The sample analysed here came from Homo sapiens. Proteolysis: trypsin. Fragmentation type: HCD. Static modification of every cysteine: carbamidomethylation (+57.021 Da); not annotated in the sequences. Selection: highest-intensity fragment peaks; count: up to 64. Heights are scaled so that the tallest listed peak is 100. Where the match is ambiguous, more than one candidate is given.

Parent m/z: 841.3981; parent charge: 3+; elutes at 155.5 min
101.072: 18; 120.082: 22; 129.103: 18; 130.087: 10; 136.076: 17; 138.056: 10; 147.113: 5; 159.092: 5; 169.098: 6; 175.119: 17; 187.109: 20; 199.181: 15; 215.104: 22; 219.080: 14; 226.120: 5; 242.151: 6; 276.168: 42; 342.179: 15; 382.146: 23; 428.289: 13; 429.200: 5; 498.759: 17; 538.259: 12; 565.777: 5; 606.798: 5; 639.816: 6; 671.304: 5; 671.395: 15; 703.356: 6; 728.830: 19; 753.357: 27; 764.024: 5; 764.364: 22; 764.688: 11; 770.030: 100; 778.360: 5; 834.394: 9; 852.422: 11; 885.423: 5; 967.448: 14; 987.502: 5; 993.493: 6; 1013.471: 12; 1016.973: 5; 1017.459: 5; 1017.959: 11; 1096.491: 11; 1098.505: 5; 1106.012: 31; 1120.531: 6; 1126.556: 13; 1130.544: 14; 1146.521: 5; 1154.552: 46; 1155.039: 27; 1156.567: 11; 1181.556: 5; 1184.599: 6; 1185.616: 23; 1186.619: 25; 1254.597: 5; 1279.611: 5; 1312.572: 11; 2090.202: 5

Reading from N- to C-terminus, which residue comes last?
R, that is, arginine.

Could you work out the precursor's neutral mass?
Taking the proton mass 1.00728 off the m/z and then multiplying by 3 gives 2521.172 Da.

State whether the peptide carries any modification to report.
None to report.

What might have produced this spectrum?
- VDPPFRPCLQSEEDVSQFDTR (prob. 99%)

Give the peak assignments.
101.07 Imm-Q; 120.08 Imm-F; 175.12 y1+; 187.11 a2+; 215.10 b2+; 276.17 y2+; 538.26 y4+; 753.36 y6+; 770.03 y19+++; 778.36 b13++; 834.39 y7-H2O+; 852.42 y7+; 885.42 b15++; 967.45 y8+; 1096.49 y9+; 1106.01 y18++; 1154.55 y19++; 1279.61 b11-H2O+; 1312.57 y11+